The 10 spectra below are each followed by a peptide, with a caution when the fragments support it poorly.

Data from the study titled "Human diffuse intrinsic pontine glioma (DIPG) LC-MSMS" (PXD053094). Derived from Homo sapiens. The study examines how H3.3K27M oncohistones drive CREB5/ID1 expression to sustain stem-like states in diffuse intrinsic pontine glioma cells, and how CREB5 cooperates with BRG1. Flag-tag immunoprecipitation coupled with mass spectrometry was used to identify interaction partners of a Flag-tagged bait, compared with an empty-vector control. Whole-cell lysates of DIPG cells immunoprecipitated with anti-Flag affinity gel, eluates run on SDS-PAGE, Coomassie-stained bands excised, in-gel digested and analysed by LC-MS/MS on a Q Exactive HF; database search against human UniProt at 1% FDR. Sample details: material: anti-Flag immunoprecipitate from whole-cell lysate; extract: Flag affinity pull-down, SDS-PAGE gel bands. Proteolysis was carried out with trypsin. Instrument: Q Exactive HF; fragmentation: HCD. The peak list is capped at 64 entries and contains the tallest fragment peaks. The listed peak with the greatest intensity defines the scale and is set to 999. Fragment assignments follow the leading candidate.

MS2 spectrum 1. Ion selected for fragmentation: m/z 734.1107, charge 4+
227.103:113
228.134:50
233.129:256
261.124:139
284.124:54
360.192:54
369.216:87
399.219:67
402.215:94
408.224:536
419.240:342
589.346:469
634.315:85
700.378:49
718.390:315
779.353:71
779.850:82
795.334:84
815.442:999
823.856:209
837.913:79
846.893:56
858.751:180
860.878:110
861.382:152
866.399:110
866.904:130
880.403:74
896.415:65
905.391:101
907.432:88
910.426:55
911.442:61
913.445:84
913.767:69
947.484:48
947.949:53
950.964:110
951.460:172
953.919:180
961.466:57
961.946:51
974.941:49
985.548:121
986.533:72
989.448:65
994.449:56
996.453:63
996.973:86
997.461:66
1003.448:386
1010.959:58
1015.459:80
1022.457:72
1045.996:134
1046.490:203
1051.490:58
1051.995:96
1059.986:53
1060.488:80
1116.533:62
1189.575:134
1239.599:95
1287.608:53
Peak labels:
  419.240 y3
  589.346 y5
  718.390 y6
  815.442 y7
  408.224 y7^2
  985.548 y9
  950.964 y16^2
  360.192 b3
  402.215 y3-NH3
  700.378 y6-H2O
  399.219 y7-H2O^2
  227.103 int(PE)
  233.129 int(PY-CO)
  261.124 int(PY)
  284.124 int(PEG)
  951.460 y16^2 isotope
Call: VPYPVFESNPEFLYVEGLPEGIPFR + a potassium ion in place of a proton (+37.956 Da) (site open)
Posterior probability: 0.40
Competing matches: something else (prob. 0.60)

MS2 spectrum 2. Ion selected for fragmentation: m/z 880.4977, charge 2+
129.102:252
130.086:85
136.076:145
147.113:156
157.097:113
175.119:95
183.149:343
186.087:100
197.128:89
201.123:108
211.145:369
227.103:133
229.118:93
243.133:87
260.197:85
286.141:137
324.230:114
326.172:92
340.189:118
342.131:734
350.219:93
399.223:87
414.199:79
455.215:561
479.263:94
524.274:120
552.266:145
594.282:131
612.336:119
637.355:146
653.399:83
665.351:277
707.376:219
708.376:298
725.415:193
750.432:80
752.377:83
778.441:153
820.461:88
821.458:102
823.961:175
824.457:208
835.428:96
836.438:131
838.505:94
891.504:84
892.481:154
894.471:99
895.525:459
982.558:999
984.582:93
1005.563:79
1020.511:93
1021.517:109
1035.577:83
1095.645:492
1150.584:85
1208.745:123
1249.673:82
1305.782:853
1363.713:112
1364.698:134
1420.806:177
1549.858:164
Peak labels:
  147.113 y1
  260.197 y2
  612.336 y6
  725.415 y7
  838.505 y8
  895.525 y9
  982.558 y10
  1095.645 y11
  1208.745 y12
  1305.782 y13
  653.399 y13^2
  1420.806 y14
  1549.858 y15
  823.961 y16^2
  211.145 b2
  340.189 b3
  455.215 b4
  552.266 b5
  665.351 b6
  778.441 b7
  1035.577 b10
  129.102 y1-H2O
  130.086 y1-NH3
  183.149 a2
  524.274 a5
  637.355 a6
  201.123 int(LS)
  227.103 int(PE)
  324.230 int(PLL)
  326.172 int(DPL)
  342.131 int(PED)
  824.457 y16^2 isotope
Call: LPEDPLLSGLLD[Dehydrated]SPALK
Posterior probability: 0.60
Competing matches: LPEDPLLSGLLDS[Dehydrated]PALK (prob. 0.30); something else (prob. 0.10)
Too few site-determining ions to place the modification firmly.
Source protein: Fatty acid synthase (FASN, P49327) | Protein positions: 1209-1225

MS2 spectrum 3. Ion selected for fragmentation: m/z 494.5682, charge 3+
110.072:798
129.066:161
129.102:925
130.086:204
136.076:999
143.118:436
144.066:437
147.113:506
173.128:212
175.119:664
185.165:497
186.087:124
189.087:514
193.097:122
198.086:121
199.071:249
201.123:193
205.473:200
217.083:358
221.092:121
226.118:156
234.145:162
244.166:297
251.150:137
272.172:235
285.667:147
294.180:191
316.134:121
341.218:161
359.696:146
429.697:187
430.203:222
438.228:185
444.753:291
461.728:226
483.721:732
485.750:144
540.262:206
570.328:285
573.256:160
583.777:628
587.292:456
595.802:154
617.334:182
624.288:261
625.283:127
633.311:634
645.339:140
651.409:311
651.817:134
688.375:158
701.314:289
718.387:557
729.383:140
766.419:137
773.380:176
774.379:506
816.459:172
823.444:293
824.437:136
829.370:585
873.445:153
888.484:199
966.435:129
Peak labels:
  175.119 y1
  573.256 y4
  701.314 y5
  829.370 y6
  966.435 y7
  483.721 y7^2
  540.262 y8^2
  583.777 y9^2
  633.311 y10^2
  217.083 b2
  199.071 b2-H2O
  189.087 a2
  110.072 immonium H
Call: DTVSLHQQC[Propionamide]SHR
Posterior probability: 0.70
Competing matches: something else (prob. 0.30)

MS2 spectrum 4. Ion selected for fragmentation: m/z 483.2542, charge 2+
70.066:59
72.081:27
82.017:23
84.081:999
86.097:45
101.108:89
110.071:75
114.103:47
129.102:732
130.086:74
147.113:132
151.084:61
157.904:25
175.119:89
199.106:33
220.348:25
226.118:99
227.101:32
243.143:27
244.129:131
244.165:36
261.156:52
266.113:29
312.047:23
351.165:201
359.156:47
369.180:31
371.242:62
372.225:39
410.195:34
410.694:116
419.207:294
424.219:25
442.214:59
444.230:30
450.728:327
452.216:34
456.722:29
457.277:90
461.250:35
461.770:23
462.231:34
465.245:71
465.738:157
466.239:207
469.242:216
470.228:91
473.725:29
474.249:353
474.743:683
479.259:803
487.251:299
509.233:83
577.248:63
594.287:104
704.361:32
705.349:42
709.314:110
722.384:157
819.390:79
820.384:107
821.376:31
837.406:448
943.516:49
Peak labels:
  147.113 y1
  261.156 y2
  457.277 y4
  594.287 y5
  722.384 y6
  837.406 y7
  419.207 y7^2
  244.129 b2
  372.225 b3
  509.233 b4
  705.349 b6
  819.390 b7
  129.102 y1-H2O
  130.086 y1-NH3
  243.143 y2-H2O
  820.384 y7-NH3
  410.694 y7-NH3^2
  226.118 b2-H2O
  227.101 b2-NH3
  101.108 a1
  474.249 prec-H2O^2
  474.743 prec-NH3^2
  462.231 int(KD[Cation:Na]PV)
  70.066 immonium P
  72.081 immonium V
  84.081 immonium K-NH3
Call: KDKDPVNK + a sodium ion in place of a proton (+21.982 Da) (site open)
Posterior probability: 0.90
Source protein: Small ribosomal subunit protein eS25 (RPS25, P62851) | Protein positions: 18-25

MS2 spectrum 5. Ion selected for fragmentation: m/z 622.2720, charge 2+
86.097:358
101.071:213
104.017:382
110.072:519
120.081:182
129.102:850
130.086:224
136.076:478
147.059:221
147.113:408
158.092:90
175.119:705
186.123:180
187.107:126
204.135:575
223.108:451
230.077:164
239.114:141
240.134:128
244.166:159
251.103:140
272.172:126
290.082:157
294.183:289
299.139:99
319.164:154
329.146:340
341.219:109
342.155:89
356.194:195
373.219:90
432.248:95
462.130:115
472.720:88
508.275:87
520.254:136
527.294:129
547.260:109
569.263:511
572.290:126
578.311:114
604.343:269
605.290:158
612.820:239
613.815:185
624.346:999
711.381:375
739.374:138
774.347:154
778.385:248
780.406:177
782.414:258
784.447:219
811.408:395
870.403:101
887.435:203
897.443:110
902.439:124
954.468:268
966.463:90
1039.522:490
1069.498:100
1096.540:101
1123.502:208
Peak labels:
  175.119 y1
  527.294 y5
  624.346 y6
  711.381 y7
  356.194 y7^2
  782.414 y8
  897.443 y9
  954.468 y10
  1069.498 y11
  290.082 b2
  462.130 b4
  158.092 y1-NH3
  147.059 a1
Call: C[Propionamide]DGDASPPSPAR
Posterior probability: 0.90
Modified residues: propionamide on C1 | Monoisotopic mass: 1242.5299 Da | Source protein: Histone RNA hairpin-binding protein (SLBP, Q14493) | Protein positions: 15-26 | Order not shown by the fragments: P8-A11

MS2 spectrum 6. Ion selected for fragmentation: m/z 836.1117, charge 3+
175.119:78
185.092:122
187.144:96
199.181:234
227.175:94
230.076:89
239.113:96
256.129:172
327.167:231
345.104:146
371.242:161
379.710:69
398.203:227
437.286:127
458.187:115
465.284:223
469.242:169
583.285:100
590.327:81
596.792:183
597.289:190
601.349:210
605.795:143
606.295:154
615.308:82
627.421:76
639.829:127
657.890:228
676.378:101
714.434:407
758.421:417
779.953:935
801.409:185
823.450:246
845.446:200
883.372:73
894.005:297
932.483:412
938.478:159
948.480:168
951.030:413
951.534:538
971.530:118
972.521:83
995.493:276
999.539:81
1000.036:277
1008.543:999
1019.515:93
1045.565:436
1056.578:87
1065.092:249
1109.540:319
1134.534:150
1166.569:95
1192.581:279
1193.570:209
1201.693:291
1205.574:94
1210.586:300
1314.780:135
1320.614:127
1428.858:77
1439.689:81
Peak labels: nothing assigned
Call: not identified

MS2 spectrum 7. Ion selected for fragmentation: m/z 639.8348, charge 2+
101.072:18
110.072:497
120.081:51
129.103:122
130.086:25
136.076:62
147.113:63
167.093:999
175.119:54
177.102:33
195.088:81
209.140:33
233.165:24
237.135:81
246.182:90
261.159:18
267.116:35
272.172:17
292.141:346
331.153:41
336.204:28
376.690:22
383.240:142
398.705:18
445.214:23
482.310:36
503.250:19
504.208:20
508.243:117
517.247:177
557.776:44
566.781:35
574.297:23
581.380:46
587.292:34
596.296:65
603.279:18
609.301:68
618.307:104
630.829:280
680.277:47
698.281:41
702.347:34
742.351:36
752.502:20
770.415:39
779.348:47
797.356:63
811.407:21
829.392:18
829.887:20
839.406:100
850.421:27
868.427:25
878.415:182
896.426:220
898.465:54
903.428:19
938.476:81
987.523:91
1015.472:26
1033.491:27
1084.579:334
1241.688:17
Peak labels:
  147.113 y1
  246.182 y2
  383.240 y3
  482.310 y4
  581.380 y5
  987.523 y9
  1084.579 y10
  292.141 b2
  698.281 b6
  797.356 b7
  896.426 b8
  1033.491 b9
  517.247 b9^2
  566.781 b10^2
  129.103 y1-H2O
  130.086 y1-NH3
  331.153 b3-H2O
  680.277 b6-H2O
  779.348 b7-H2O
  878.415 b8-H2O
  1015.472 b9-H2O
  508.243 b9-H2O^2
  557.776 b10-H2O^2
  167.093 a1
  868.427 a8
  630.829 prec-H2O^2
  209.140 int(VH-CO)
  237.135 int(VH)
  336.204 int(VVH)
  504.208 int(PGSFD)
  603.279 int(PGSFDV)
  110.072 immonium H
  120.081 immonium F
Call: H[Carbamidomethyl]PGSFDVVHVK
Posterior probability: 0.55
Competing matches: [Carbamidomethyl]-HPGSFDVVHVK (prob. 0.35)
Too few site-determining ions to place the modification firmly.

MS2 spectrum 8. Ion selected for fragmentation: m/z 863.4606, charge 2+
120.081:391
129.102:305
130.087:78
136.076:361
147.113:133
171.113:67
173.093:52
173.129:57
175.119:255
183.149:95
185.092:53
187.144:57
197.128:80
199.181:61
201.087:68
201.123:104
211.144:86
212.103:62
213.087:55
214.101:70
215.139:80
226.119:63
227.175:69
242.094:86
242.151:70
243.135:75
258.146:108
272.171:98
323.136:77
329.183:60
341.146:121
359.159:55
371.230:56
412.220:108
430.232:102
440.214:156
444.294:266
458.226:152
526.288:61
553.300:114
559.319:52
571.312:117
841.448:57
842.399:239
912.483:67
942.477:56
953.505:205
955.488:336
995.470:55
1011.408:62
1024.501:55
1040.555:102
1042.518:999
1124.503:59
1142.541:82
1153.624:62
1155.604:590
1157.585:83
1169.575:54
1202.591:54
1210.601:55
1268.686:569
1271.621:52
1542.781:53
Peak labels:
  175.119 y1
  444.294 y4
  559.319 y5
  842.399 y8
  955.488 y9
  1042.518 y10
  1155.604 y11
  1268.686 y12
  201.087 b2
  359.159 b4
  458.226 b5
  571.312 b6
  1024.501 y10-H2O
  341.146 b4-H2O
  440.214 b5-H2O
  553.300 b6-H2O
  173.093 a2
  430.232 a5
  171.113 int(GI)
  173.129 int(LS-CO)
  199.181 int(LL-CO)
  201.123 int(LS)
  227.175 int(LL)
  258.146 int(TGV)
  329.183 int(ATGV)
  371.230 int(TGVL)
Call: EATGVLLSID[Dehydrated]GEDGIVR
Posterior probability: 0.60
Competing matches: EATGVLLSIDGE[Dehydrated]DGIVR (prob. 0.25); something else (prob. 0.15)
Too few site-determining ions to place the modification firmly.
Source protein: Transcription elongation factor SPT5 (SUPT5H, O00267) | Protein positions: 1050-1066

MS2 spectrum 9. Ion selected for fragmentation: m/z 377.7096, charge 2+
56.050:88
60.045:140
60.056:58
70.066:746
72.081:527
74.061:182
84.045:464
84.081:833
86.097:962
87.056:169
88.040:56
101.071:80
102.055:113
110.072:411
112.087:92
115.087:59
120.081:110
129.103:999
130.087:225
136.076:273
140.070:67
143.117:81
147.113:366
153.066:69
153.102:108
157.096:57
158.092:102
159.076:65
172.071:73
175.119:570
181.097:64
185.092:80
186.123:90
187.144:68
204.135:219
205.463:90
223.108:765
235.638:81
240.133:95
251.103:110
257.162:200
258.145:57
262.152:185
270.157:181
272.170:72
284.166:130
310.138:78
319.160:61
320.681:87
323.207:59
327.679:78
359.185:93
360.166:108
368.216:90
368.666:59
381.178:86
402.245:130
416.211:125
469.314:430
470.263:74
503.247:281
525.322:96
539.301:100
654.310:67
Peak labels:
  147.113 y1
  181.097 b2
  310.138 b3
  381.178 b4
  129.103 y1-H2O
  130.087 y1-NH3
  257.162 y2-H2O
  258.145 y2-NH3
  327.679 y6-NH3^2
  56.050 a1
  153.102 a2
  70.066 immonium P
  72.081 immonium V
  84.045 immonium E-H2O
  84.081 immonium K-NH3
  101.071 immonium Q
  102.055 immonium E
Call: T[Dehydrated]PEAVQK
Posterior probability: 0.35
Competing matches: something else (prob. 0.65)

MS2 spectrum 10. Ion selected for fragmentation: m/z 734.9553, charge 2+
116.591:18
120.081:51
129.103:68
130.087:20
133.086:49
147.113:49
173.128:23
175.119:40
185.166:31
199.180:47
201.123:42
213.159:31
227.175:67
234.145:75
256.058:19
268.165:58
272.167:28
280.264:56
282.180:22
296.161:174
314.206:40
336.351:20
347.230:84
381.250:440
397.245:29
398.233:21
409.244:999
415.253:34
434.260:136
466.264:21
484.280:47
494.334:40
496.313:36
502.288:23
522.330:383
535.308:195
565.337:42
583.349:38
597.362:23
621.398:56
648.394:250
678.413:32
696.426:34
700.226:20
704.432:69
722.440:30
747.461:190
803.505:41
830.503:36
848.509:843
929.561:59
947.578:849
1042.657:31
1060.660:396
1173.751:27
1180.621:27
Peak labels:
  147.113 y1
  234.145 y2
  347.230 y3
  434.260 y4
  535.308 y5
  648.394 y6
  747.461 y7
  848.509 y8
  947.578 y9
  1060.660 y10
  1173.751 y11
  296.161 b3
  409.244 b4
  522.330 b5
  621.398 b6
  722.440 b7
  129.103 y1-H2O
  130.087 y1-NH3
  830.503 y8-H2O
  929.561 y9-H2O
  1042.657 y10-H2O
  704.432 b7-H2O
  803.505 b8-H2O
  268.165 a3
  381.250 a4
  494.334 a5
  173.128 int(VT-CO)
  185.166 int(LV-CO)
  199.180 int(LL-CO)
  201.123 int(VT)
  213.159 int(LV)
  227.175 int(LL)
  314.206 int(LVT)
  415.253 int(TVLT)
Call: [Glu->pyro-Glu]-EALLLVTVLTSLSK
Posterior probability: 0.75
Competing matches: something else (prob. 0.25)